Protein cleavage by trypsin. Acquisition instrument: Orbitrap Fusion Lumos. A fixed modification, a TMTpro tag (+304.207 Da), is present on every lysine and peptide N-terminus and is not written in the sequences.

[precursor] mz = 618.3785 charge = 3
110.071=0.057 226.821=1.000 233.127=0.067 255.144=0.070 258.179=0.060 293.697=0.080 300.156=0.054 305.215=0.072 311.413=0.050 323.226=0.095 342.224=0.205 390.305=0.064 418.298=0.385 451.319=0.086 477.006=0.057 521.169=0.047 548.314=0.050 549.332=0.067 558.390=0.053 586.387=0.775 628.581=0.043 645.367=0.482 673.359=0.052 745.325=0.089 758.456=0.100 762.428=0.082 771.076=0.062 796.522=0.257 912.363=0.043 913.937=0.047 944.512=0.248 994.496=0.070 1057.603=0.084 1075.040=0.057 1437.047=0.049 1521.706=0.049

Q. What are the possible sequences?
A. {"LPAPLIGELPYLPR": 0.99}

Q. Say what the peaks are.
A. y2-NH3 = 255.144; int. IGE = 300.156; whole tag = 305.215; a1 = 390.305; b1 = 418.298; y4 = 548.314; a3 = 558.390; b3 = 586.387; y5 = 645.367; y6 = 758.456; b5 = 796.522; y8 = 944.512; y9 = 1057.603

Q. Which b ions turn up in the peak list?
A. b1, b3 and b5.

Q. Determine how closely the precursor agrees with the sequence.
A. Calculated m/z: 618.3788; error: -0.6 ppm.

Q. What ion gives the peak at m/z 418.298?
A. m/z 418.298 is labelled b1, which refers to the first residue (L), charge 1+.